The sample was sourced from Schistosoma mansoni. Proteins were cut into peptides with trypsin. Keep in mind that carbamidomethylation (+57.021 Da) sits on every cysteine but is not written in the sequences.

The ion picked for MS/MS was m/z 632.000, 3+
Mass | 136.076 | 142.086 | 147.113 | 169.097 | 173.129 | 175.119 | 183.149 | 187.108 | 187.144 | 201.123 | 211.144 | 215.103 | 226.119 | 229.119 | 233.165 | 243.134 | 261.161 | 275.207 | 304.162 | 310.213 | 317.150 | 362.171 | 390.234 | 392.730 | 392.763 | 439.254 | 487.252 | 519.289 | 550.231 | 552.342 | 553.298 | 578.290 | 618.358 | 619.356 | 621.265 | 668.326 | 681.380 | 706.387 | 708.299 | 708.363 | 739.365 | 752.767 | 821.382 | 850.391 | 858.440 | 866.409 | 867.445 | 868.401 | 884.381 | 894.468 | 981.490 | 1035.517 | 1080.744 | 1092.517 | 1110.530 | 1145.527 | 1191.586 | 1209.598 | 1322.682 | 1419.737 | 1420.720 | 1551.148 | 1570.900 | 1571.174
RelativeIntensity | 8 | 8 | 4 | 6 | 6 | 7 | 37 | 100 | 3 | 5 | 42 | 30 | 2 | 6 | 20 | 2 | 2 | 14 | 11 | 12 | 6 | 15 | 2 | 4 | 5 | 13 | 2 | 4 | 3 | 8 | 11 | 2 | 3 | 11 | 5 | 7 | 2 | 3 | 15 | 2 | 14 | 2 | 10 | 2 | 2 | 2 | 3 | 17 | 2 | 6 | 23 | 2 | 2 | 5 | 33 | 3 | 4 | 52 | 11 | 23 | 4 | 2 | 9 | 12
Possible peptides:
1. DVFIPLVELEADYDKK (0.99)
Backbone bonds with an ion: 14 of 15
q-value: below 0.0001
Precursor neutral mass: 1892.978 Da
Peak identities:
136.076,immonium Y
147.113,y1
183.149,internal IP-CO
187.108,a2
201.123,internal VE-CO
211.144,internal IP
215.103,b2
229.119,internal VE
233.165,internal FI-CO
243.134,internal EL
261.161,internal FI
275.207,y2
310.213,internal PLV
362.171,b3
390.234,y3
439.254,internal PLVE
552.342,internal PLVEL
553.298,y4
668.326,y5
681.380,internal PLVELE
739.365,y6
850.391,y7-H2O
868.401,y7
981.490,y8
1092.517,y9-H2O
1110.530,y9
1191.586,y10-H2O
1209.598,y10
1322.682,y11
1419.737,y12